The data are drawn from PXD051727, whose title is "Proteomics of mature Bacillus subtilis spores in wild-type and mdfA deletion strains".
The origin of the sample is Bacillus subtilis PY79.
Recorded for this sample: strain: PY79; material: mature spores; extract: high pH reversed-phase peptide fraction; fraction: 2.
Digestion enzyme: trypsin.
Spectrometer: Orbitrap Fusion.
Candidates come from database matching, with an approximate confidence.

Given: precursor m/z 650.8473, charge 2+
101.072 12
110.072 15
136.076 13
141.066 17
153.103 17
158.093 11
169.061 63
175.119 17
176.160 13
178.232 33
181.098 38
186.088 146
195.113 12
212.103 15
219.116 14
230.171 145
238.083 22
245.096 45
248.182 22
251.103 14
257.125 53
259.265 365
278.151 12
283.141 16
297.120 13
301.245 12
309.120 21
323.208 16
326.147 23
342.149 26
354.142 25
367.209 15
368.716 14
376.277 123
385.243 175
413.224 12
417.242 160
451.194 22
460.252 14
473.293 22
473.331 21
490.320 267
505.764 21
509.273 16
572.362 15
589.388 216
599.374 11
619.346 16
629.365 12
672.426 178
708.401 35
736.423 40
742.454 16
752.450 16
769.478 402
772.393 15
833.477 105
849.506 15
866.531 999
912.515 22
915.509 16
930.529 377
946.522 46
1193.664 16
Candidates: {"GQANPPM[Oxidation]VNK[TMT6plex]": "99%"}
Formula: C52[13C]4H94N15[15N]O17S; Precursor error: -0.6 ppm; Share of listed intensity explained: 76%; Cleavages seen: 8 of 9; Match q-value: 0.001; Protein match: Aspartyl/glutamyl-tRNA(Asn/Gln) amidotransferase subunit B (gatB, O30509); Neutral mass: 1299.680 Da
Peak assignments: 376.28 (y1) | 490.32 (y2) | 589.39 (y3) | 736.42 (y4) | 833.48 (y5) | 417.24 (y5++) | 930.53 (y6) | 186.09 (b2) | 257.13 (b3) | 473.29 (y2-NH3) | 572.36 (y3-NH3) | 672.43 (y4-CH4SO) | 769.48 (y5-CH4SO) | 385.24 (y5-CH4SO++) | 866.53 (y6-CH4SO) | 169.06 (b2-NH3) | 354.14 (b4-NH3) | 451.19 (b5-NH3) | 158.09 (a2) | 283.14 (internal ANP) | 342.15 (internal PPM[Oxidation]) | 101.07 (Q immonium) | 230.17 (cleaved tag)